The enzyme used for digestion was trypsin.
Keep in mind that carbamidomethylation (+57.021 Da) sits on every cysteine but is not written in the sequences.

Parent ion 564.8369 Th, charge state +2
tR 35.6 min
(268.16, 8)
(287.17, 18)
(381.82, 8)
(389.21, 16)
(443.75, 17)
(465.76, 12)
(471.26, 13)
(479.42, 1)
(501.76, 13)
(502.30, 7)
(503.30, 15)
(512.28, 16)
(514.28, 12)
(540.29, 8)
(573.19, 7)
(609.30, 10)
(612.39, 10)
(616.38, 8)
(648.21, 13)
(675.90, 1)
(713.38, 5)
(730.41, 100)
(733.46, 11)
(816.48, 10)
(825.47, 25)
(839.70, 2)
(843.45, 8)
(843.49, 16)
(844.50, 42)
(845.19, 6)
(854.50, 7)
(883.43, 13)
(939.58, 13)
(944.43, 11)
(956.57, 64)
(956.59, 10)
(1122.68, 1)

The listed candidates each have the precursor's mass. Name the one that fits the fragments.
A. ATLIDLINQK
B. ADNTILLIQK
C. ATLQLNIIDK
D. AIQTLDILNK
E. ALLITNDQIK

A: ATLIDLINQK.

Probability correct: 0.99
What each peak is:
268.16  b3-H2O+
389.21  y3+
502.30  y4+
514.28  b5+
713.38  y6-NH3+
730.41  y6+
825.47  y7-H2O+
843.49  y7+
854.50  b8+
956.57  y8+